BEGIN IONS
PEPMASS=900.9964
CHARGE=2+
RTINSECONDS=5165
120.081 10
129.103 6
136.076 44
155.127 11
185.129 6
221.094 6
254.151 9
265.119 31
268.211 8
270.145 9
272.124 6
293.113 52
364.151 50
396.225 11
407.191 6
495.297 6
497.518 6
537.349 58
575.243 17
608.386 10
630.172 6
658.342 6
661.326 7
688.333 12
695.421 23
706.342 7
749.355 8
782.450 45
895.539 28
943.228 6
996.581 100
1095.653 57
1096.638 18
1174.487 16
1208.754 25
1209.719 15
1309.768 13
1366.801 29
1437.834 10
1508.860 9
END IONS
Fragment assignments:
155.13: y1 +K(+8.01)
268.21: y2 +I
537.35: y5 +PTA
608.39: y6 +A
695.42: y7 +S
782.45: y8 +S
895.54: y9 +L
996.58: y10 +T
1095.65: y11 +V
1309.77: y13 +TL
1366.80: y14 +G
1437.83: y15 +A
1508.86: y16 +A
293.11: b2 +YE
364.15: b3 +A
706.34: b7
575.24: b6-H2O
688.33: b7-H2O
265.12: a2
185.13: internal AI
270.15: internal APT
272.12: internal EAA
136.08: Imm-Y
Interpretation: YEAAGTLVTLSSAPTAIK(+8.01) 99%
PTMs: a heavy SILAC label on K18 | Theoretical neutral mass: 1799.9760 Da | Error: +1.2 ppm | Share of listed intensity explained: 79% | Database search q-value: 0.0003 | Species: Homo sapiens

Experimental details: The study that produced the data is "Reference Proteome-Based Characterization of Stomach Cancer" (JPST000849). Sampled organism(s): Homo sapiens. Conditions of this sample: strain: SNU-1; material: cells; health: stomach cancer; fraction: fraction 7. Digested with trypsin. Fragmentation: HCD; instrument: Q Exactive.